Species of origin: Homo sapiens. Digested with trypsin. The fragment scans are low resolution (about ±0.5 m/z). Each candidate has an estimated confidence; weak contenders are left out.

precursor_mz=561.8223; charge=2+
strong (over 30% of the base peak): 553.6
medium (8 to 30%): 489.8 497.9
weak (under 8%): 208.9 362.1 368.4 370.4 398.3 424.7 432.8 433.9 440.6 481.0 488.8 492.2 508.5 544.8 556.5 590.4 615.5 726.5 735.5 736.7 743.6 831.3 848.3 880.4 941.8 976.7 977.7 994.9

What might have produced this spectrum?
KNHQVQQLK
Assignment confidence: 98%

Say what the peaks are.
370.4 = y(3)-H2O, 497.9 = y(8)++, 508.5 = b(4), 590.4 = b(5)-NH3, 735.5 = b(6), 743.6 = y(6), 880.4 = y(7), 976.7 = b(8), 994.9 = y(8)

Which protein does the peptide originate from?
Pericentrin (PCNT, O95613), residues 1098 to 1106.

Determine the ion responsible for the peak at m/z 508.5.
You are looking at b(4) at m/z 508.5, which corresponds to the first 4 residues (KNHQ), charge 1+.